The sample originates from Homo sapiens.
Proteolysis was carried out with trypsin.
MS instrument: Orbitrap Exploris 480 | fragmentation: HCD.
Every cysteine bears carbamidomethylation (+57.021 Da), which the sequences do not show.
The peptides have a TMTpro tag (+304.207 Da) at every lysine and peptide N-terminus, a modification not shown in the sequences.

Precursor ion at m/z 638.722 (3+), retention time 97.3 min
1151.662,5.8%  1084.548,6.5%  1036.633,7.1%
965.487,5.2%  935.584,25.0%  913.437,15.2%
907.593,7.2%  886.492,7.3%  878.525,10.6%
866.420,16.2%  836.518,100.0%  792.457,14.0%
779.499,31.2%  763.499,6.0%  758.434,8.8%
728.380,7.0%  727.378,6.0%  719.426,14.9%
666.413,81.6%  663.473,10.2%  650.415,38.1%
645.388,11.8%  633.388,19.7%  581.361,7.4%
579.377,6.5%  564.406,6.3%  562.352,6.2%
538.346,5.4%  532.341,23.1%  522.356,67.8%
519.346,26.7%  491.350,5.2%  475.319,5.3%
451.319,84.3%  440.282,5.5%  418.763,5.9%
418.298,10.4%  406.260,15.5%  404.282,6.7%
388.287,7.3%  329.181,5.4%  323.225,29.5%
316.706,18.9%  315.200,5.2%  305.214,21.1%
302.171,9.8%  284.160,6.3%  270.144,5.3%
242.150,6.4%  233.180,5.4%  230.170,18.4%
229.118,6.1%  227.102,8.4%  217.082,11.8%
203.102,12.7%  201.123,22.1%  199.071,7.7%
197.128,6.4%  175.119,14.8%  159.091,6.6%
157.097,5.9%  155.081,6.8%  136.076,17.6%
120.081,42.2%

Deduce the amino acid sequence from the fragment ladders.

Converting the precursor at m/z 638.722 (3+) to neutral mass gives 1913.144 Da.

y-ion series, C-terminus onward, starting at 19.018 (water plus a proton):
y1 451.319: +432.301 = K(+304.21)
y2 522.356: +71.037 = A
y3 650.415: +128.059 = Q
y4 763.499: +113.084 = L/I
y5 878.525: +115.026 = a gap consistent with D
Difference between MH+ and the last y ion: 1035.63 = an unassigned stretch

b series read N-terminus first; origin at a proton (1.007):
b1 406.260: +405.253 = T with the terminal +304.21
b2 519.346: +113.086 = L/I
b3 666.413: +147.067 = F
b4 779.499: +113.086 = L/I
b5 836.518: +57.019 = G
b6 935.584: +99.066 = V
b7 1036.633: +101.049 = T
b8 1151.662: +115.029 = a gap consistent with D

Sequence with mass gaps: TLFLGVT[gap 115.029]LQAK. I and L are not distinguished.

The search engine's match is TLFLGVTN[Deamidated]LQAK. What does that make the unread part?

N[Deamidated] accounts for the 115.029 gap (calc. 115.027).
Calculated mass 1913.148 Da; observed 1913.144 Da.

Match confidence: 99%
Peak annotations:
mz,ion
120.081,Imm-F
157.097,internal GV
199.071,internal TN[Deamidated]-H2O
201.123,internal VT
217.082,internal TN[Deamidated]
229.118,internal N[Deamidated]L
242.150,internal LQ
305.214,tag ion
406.260,b1
451.319,y1
491.350,a2
519.346,b2
522.356,y2
633.388,y3-NH3
650.415,y3
666.413,b3
763.499,y4
779.499,b4
836.518,b5
878.525,y5
907.593,a6
935.584,b6
1036.633,b7
1151.662,b8